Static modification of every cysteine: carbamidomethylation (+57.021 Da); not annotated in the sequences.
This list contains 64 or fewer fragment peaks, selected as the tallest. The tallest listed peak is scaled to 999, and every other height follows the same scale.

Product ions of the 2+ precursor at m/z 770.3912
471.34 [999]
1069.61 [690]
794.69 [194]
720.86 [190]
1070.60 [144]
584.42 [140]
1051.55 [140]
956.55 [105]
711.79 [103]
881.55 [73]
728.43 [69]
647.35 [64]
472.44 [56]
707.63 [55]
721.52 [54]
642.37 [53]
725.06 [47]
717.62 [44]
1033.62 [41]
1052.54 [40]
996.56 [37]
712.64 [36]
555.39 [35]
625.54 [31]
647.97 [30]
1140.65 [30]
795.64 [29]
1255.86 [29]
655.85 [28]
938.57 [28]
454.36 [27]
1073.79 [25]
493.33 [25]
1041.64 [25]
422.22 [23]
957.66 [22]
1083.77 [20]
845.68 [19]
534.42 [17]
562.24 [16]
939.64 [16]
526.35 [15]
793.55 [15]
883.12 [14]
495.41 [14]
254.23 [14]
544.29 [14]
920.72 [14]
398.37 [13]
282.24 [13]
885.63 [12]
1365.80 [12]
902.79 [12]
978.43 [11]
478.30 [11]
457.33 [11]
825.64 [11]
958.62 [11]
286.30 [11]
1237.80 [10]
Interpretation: (ac)-AASQGSDSPLLPAQR, 85%
Elemental formula: C64H106N20O24; Matched intensity: 71%; Observed mass: 1538.768 Da; Residues the ladder does not order: A1-Q4, P9-L10, P12-R15
Annotated peaks:
ion	m/z
y4	471.34
b11	1069.61
y7	794.69
b11+i	1070.60
y5	584.42
b11-H2O	1051.55
b10	956.55
y8	881.55
b8-H2O	728.43
y4+i	472.44
b7-NH3	642.37
y9	996.56
y11	1140.65
y7+i	795.64
b10-H2O	938.57
y4-NH3	454.36
a11	1041.64
b10+i	957.66
y10	1083.77
b10-H2O+i	939.64
b3-H2O	254.23

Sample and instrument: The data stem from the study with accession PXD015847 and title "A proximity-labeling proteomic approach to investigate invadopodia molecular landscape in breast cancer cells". Species of origin: Homo sapiens. Sample conditions: strain: MDA-MB-231; material: cells; extract: avidin pulldown of biotinylated proteins. Proteolytic enzyme: trypsin. What were the spectra measured on? LTQ Orbitrap Velos. Low-resolution MS/MS; allow 0.5 m/z on fragment masses.